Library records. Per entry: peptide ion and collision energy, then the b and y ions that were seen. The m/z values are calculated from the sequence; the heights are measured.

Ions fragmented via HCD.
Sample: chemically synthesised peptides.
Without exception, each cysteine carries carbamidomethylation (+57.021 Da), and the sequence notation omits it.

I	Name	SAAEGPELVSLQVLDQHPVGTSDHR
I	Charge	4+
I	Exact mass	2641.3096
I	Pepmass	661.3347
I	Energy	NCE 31
peak_mz & Intensity & Annotation \\
159.08 & 0.38 & b2+ \\
175.12 & 0.12 & y1+ \\
230.11 & 0.23 & b3+ \\
312.18 & 1.00 & y2+ \\
359.16 & 0.13 & b4+ \\
416.18 & 0.04 & b5+ \\
427.20 & 0.02 & y3+ \\
434.72 & 0.06 & y8++ \\
454.56 & 0.04 & y12+++ \\
503.25 & 0.10 & y9++ \\
514.24 & 0.04 & y4+ \\
530.27 & 0.02 & y14+++ \\
567.28 & 0.15 & y10++ \\
567.96 & 0.02 & y15+++ \\
615.28 & 0.03 & y5+ \\
624.79 & 0.30 & y11++ \\
642.27 & 0.22 & b7+ \\
672.31 & 0.16 & y6+ \\
681.33 & 0.89 & y12++ \\
730.87 & 0.72 & y13++ \\
743.05 & 0.08 & y20+++ \\
755.36 & 0.33 & b8+ \\
762.06 & 0.03 & y21+++ \\
771.37 & 0.06 & y7+ \\
794.89 & 0.48 & y14++ \\
851.44 & 0.26 & y15++ \\
852.43 & 0.10 & y24+++ \\
854.43 & 0.14 & b9+ \\
868.43 & 0.60 & y8+ \\
894.95 & 0.70 & y16++ \\
936.48 & 0.03 & b18++ \\
941.46 & 0.10 & b10+ \\
944.49 & 0.23 & y17++ \\
1001.03 & 0.05 & y18++ \\
1005.49 & 0.07 & y9+ \\
1133.54 & 0.05 & y10+ \\
1182.60 & 0.05 & b12+ \\
1248.57 & 0.04 & y11+ \\
1361.66 & 0.03 & y12+ \\

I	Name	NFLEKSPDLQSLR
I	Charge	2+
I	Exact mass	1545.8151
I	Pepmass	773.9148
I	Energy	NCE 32
peak_mz & Intensity & Annotation \\
175.12 & 0.30 & y1+ \\
262.12 & 0.67 & b2+ \\
288.20 & 0.06 & y2+ \\
375.20 & 0.50 & b3+ \\
503.29 & 0.28 & y4+ \\
504.25 & 0.12 & b4+ \\
522.30 & 0.17 & y9++ \\
616.38 & 0.33 & y5+ \\
643.36 & 0.14 & y11++ \\
716.89 & 0.08 & y12++ \\
719.37 & 0.22 & b6+ \\
731.40 & 0.05 & y6+ \\
828.46 & 0.91 & y7+ \\
915.49 & 1.00 & y8+ \\
931.45 & 0.08 & b8+ \\
1043.58 & 0.59 & y9+ \\
1172.63 & 0.53 & y10+ \\
1285.71 & 0.22 & y11+ \\

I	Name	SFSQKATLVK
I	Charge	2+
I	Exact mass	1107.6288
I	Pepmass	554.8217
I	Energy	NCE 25
peak_mz & Intensity & Annotation \\
147.11 & 0.56 & y1+ \\
235.11 & 0.39 & b2+ \\
246.18 & 0.25 & y2+ \\
322.14 & 0.11 & b3+ \\
359.27 & 0.06 & y3+ \\
394.26 & 0.04 & y7++ \\
432.23 & 0.05 & b8++ \\
437.77 & 1.00 & y8++ \\
450.20 & 0.05 & b4+ \\
460.31 & 0.10 & y4+ \\
481.77 & 0.02 & b9++ \\
511.31 & 0.20 & y9++ \\
531.35 & 0.27 & y5+ \\
578.29 & 0.04 & b5+ \\
649.33 & 0.08 & b6+ \\
659.45 & 0.23 & y6+ \\
750.38 & 0.09 & b7+ \\
787.50 & 0.17 & y7+ \\
863.46 & 0.30 & b8+ \\
874.54 & 0.76 & y8+ \\
962.53 & 0.39 & b9+ \\

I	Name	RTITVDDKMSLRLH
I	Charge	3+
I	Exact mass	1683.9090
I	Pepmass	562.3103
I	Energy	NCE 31
peak_mz & Intensity & Annotation \\
156.08 & 0.76 & y1+ \\
186.12 & 0.02 & b3++ \\
269.16 & 0.07 & y2+ \\
371.24 & 0.12 & b3+ \\
378.71 & 0.17 & y6++ \\
425.26 & 0.12 & y3+ \\
442.76 & 0.38 & y7++ \\
465.26 & 0.04 & b8++ \\
472.29 & 0.18 & b4+ \\
500.27 & 0.70 & y8++ \\
530.78 & 0.26 & b9++ \\
538.35 & 0.18 & y4+ \\
557.79 & 0.05 & y9++ \\
571.36 & 0.23 & b5+ \\
574.29 & 0.04 & b10++ \\
625.38 & 1.00 & y5+ \\
686.38 & 0.94 & b6+ \\
708.89 & 0.19 & b12++ \\
714.39 & 0.02 & y12++ \\
756.42 & 1.00 & y6+ \\
764.91 & 0.05 & y13++ \\
765.43 & 0.18 & b13++ \\
801.41 & 0.70 & b7+ \\
884.51 & 0.03 & y7+ \\
929.51 & 0.12 & b8+ \\
999.54 & 0.03 & y8+ \\
1114.57 & 0.03 & y9+ \\

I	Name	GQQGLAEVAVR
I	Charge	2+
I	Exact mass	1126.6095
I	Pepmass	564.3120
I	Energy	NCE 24
peak_mz & Intensity & Annotation \\
175.12 & 0.10 & y1+ \\
186.09 & 0.63 & b2+ \\
274.19 & 0.09 & y2+ \\
314.15 & 0.25 & b3+ \\
345.22 & 0.23 & y3+ \\
371.17 & 0.07 & b4+ \\
379.23 & 0.01 & y7++ \\
444.29 & 0.22 & y4+ \\
471.77 & 0.67 & y9++ \\
484.25 & 0.15 & b5+ \\
535.80 & 0.04 & y10++ \\
573.34 & 0.35 & y5+ \\
644.37 & 0.87 & y6+ \\
684.33 & 0.04 & b7+ \\
757.46 & 0.21 & y7+ \\
783.40 & 0.03 & b8+ \\
814.48 & 1.00 & y8+ \\
854.44 & 0.02 & b9+ \\
942.54 & 0.73 & y9+ \\
953.51 & 0.03 & b10+ \\

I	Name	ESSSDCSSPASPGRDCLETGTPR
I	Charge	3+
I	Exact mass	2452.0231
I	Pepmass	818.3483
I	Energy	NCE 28
peak_mz & Intensity & Annotation \\
175.12 & 0.01 & y1+ \\
217.08 & 0.10 & b2+ \\
272.17 & 0.01 & y2+ \\
304.11 & 0.04 & b3+ \\
391.15 & 0.01 & b4+ \\
430.24 & 0.01 & y4+ \\
506.17 & 0.03 & b5+ \\
531.29 & 0.05 & y5+ \\
602.79 & 0.01 & y10++ \\
631.30 & 0.03 & y11++ \\
660.33 & 0.03 & y6+ \\
666.20 & 0.02 & b6+ \\
679.83 & 0.57 & y12++ \\
723.34 & 0.21 & y13++ \\
753.24 & 0.01 & b7+ \\
758.86 & 0.06 & y14++ \\
773.42 & 0.01 & y7+ \\
807.39 & 1.00 & y15++ \\
840.27 & 0.02 & b8+ \\
850.90 & 0.39 & y16++ \\
894.42 & 0.37 & y17++ \\
933.45 & 0.02 & y8+ \\
974.44 & 0.24 & y18++ \\
1008.36 & 0.01 & b10+ \\
1031.95 & 0.19 & y19++ \\
1048.47 & 0.01 & y9+ \\
1075.47 & 0.14 & y20++ \\
1095.39 & 0.01 & b11+ \\
1118.98 & 0.17 & y21++ \\
1162.50 & 0.01 & y22++ \\

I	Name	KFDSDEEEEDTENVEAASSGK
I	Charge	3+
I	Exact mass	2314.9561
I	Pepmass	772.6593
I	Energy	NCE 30
peak_mz & Intensity & Annotation \\
147.11 & 0.10 & y1+ \\
204.13 & 0.12 & y2+ \\
291.17 & 0.19 & y3+ \\
374.70 & 0.03 & y8++ \\
378.20 & 0.32 & y4+ \\
449.24 & 0.29 & y5+ \\
478.23 & 0.10 & b4+ \\
520.27 & 0.49 & y6+ \\
555.22 & 0.02 & b9++ \\
593.26 & 0.10 & b5+ \\
612.73 & 0.03 & b10++ \\
649.32 & 1.00 & y7+ \\
663.25 & 0.08 & b11++ \\
722.30 & 0.11 & b6+ \\
727.78 & 0.03 & b12++ \\
748.38 & 0.28 & y8+ \\
784.80 & 0.04 & b13++ \\
834.33 & 0.09 & b14++ \\
851.34 & 0.16 & b7+ \\
862.43 & 0.40 & y9+ \\
980.38 & 0.19 & b8+ \\
991.47 & 0.13 & y10+ \\
1092.52 & 0.05 & y11+ \\
1109.43 & 0.12 & b9+ \\
1207.54 & 0.05 & y12+ \\
1224.45 & 0.17 & b10+ \\
1325.50 & 0.06 & b11+ \\
1336.59 & 0.02 & y13+ \\
1454.54 & 0.07 & b12+ \\
1568.59 & 0.05 & b13+ \\

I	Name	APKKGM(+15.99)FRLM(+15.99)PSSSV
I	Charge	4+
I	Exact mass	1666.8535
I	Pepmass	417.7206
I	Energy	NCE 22
peak_mz & Intensity & Annotation \\
118.09 & 0.54 & y1+ \\
205.12 & 0.11 & y2+ \\
398.22 & 0.22 & b10+++ \\
430.57 & 0.08 & b11+++ \\
459.58 & 1.00 & b12+++ \\
488.59 & 0.27 & b13+++ \\
517.60 & 0.24 & b14+++ \\
596.82 & 0.37 & b10++ \\
688.86 & 0.36 & b12++ \\
732.38 & 0.38 & b13++ \\

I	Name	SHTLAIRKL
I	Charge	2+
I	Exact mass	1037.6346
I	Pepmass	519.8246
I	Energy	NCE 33
peak_mz & Intensity & Annotation \\
132.10 & 0.04 & y1+ \\
225.10 & 1.00 & b2+ \\
260.20 & 0.03 & y2+ \\
326.15 & 0.17 & b3+ \\
416.30 & 0.04 & y3+ \\
454.28 & 0.03 & b8++ \\
476.31 & 0.14 & y8++ \\
510.27 & 0.03 & b5+ \\
529.38 & 0.08 & y4+ \\
600.42 & 0.23 & y5+ \\
713.50 & 0.46 & y6+ \\
814.55 & 0.89 & y7+ \\

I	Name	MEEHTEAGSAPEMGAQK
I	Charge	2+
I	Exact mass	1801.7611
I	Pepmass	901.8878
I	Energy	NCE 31
peak_mz & Intensity & Annotation \\
147.11 & 0.13 & y1+ \\
261.09 & 0.10 & b2+ \\
275.17 & 0.20 & y2+ \\
346.21 & 0.16 & y3+ \\
390.13 & 0.06 & b3+ \\
403.23 & 0.42 & y4+ \\
527.19 & 0.38 & b4+ \\
534.27 & 0.44 & y5+ \\
570.73 & 0.02 & b11++ \\
628.24 & 0.37 & b5+ \\
635.26 & 0.04 & b12++ \\
663.31 & 0.05 & y6+ \\
700.78 & 0.01 & b13++ \\
707.33 & 0.33 & y14++ \\
729.29 & 0.10 & b14++ \\
757.28 & 0.29 & b6+ \\
760.37 & 1.00 & y7+ \\
771.85 & 0.10 & y15++ \\
828.32 & 0.30 & b7+ \\
831.40 & 0.25 & y8+ \\
836.37 & 0.04 & y16++ \\
885.34 & 0.14 & b8+ \\
918.43 & 0.15 & y9+ \\
972.37 & 0.18 & b9+ \\
975.46 & 0.55 & y10+ \\
1043.41 & 0.29 & b10+ \\
1046.49 & 0.45 & y11+ \\
1140.46 & 0.03 & b11+ \\
1175.54 & 0.41 & y12+ \\
1269.51 & 0.15 & b12+ \\
1276.58 & 0.50 & y13+ \\
1400.55 & 0.06 & b13+ \\
1413.64 & 0.05 & y14+ \\
1457.57 & 0.04 & b14+ \\
1528.60 & 0.08 & b15+ \\
1542.69 & 0.02 & y15+ \\
1656.66 & 0.03 & b16+ \\

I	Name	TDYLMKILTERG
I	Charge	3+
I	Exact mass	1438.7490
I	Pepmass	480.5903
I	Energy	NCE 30
peak_mz & Intensity & Annotation \\
217.08 & 0.39 & b2+ \\
361.18 & 0.19 & y3+ \\
380.15 & 0.24 & b3+ \\
408.75 & 0.26 & y7++ \\
462.23 & 0.75 & y4+ \\
474.27 & 0.27 & y8++ \\
530.81 & 0.57 & y9++ \\
575.31 & 0.85 & y5+ \\
612.34 & 0.68 & y10++ \\
669.86 & 0.45 & y11++ \\
688.40 & 1.00 & y6+ \\
816.49 & 0.37 & y7+ \\
947.53 & 0.31 & y8+ \\